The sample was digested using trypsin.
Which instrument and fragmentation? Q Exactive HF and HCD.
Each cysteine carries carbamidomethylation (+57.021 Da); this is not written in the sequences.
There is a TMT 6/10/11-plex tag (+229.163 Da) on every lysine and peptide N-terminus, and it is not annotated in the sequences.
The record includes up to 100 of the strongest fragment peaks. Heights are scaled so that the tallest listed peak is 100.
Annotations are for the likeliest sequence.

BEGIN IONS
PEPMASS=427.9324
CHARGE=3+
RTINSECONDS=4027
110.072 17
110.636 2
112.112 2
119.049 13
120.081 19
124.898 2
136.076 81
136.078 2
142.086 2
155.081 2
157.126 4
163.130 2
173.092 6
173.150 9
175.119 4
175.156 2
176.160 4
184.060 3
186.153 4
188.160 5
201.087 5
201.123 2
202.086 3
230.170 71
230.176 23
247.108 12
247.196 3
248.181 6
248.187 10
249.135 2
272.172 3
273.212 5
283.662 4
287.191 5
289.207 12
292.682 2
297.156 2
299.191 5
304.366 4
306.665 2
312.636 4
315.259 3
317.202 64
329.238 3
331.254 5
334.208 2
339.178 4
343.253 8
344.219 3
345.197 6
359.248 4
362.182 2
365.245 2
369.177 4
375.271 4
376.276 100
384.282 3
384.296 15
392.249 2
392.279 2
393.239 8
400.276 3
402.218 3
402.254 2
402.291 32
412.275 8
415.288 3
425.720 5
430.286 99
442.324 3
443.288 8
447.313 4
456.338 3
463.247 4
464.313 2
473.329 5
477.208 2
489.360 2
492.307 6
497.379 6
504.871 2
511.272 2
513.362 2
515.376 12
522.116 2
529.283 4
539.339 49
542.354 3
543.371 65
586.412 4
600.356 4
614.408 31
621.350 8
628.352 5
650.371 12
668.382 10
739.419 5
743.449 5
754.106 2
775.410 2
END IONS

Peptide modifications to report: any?
No reportable modification.

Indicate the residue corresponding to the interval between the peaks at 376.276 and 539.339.
Here the gap is 163.063, a match for tyrosine (Y) with its residue mass of 163.063.

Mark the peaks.
376.276 y1, 539.339 y2, 668.382 y3, 739.419 y4, 317.202 b1, 430.286 b2, 543.371 b3, 614.408 b4, 743.449 b5, 359.248 y1-NH3, 650.371 y3-H2O, 412.275 b2-H2O, 289.207 a1, 402.291 a2, 515.376 a3, 586.412 a4, 173.092 int AE-CO, 201.087 int AE, 136.076 Imm-Y, 230.170 tag ion

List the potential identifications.
SILAEYK
P(correct): 99%
Not ruled out: -